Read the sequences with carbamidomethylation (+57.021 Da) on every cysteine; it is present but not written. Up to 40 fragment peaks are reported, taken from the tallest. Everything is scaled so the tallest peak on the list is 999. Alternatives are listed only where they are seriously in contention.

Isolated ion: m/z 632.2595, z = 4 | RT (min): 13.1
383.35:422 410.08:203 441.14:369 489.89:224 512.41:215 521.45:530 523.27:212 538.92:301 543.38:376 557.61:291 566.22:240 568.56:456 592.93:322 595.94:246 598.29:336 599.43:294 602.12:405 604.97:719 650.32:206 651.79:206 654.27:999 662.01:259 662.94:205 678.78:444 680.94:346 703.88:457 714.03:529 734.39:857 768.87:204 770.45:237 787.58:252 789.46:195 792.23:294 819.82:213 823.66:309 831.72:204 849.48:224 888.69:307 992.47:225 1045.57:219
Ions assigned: y9^2 at 568.56; y11^2 at 654.27; y12^2 at 734.39; y13^2 at 792.23; y17^2 at 992.47; y17^3 at 662.01; b3 at 383.35; b4 at 543.38
Peptide: RLLCN(+0.98)GDNDCGDQSDEANCRR
ID confidence: 40%
Other possibilities: RLLCNGDN(+0.98)DCGDQSDEANCRR (25%); RLLCNGDNDCGDQSDEAN(+0.98)CRR (10%)
Observed mass: 2525.009 Da

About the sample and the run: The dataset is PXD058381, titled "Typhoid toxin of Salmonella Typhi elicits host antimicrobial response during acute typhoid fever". Taxonomy: Homo sapiens. Sample details: material: blood plasma, immunodepleted of 14 abundant proteins. Proteins were subjected to digestion with trypsin. Instrument and fragmentation method: LTQ Orbitrap Elite, CID. MS2 resolution: low (0.5 m/z tolerance).